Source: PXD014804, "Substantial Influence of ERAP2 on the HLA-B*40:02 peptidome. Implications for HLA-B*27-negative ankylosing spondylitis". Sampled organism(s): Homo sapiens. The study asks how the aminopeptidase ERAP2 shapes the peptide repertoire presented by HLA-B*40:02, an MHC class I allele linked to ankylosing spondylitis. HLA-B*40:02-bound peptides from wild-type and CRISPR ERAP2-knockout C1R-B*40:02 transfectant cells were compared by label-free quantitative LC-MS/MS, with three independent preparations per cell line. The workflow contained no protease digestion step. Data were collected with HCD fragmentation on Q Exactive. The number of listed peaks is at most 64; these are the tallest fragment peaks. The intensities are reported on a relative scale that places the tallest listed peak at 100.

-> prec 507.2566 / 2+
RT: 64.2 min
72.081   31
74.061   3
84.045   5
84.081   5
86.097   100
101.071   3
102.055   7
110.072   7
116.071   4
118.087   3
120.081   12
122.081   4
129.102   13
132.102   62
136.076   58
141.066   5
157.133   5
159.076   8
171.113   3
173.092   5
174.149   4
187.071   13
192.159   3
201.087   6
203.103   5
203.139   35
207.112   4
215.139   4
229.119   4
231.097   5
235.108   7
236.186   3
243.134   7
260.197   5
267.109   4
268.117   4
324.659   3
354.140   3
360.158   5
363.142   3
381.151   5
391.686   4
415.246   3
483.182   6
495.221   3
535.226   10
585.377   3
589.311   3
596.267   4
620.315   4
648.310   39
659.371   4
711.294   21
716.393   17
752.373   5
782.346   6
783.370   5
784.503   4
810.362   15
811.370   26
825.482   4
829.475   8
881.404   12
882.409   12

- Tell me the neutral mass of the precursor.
  Take the m/z, subtract 1.00728, multiply what remains by 2, and you get 1012.499 Da.

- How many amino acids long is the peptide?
  9 residues in total.

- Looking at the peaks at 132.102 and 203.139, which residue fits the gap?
  The match is alanine (A): gap 71.037, residue mass 71.037.

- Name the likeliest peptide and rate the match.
  HENPGLYAL
Confidence in the match: 0.99

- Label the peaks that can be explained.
  132.10 [y(1)] | 203.14 [y(2)] | 267.11 [b(2)] | 381.15 [b(3)] | 535.23 [b(5)] | 268.12 [b(5)²⁺] | 648.31 [b(6)] | 324.66 [b(6)²⁺] | 811.37 [b(7)] | 882.41 [b(8)] | 363.14 [b(3)-H2O] | 620.32 [a(6)] | 171.11 [int(GL)] | 207.11 [int(YA-CO)] | 235.11 [int(YA)] | 84.05 [imm(E-H2O)] | 86.10 [imm(L/I)] | 102.06 [imm(E)] | 110.07 [imm(H)] | 136.08 [imm(Y)]

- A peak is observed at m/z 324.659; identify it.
  The peak at m/z 324.659 is b(6)²⁺: the first 6 residues (HENPGL), charge 2+.

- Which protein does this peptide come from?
  Kinesin-like protein KIF24 (KIF24, Q5T7B8), residues 327 to 335.

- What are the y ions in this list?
  y1 and y2.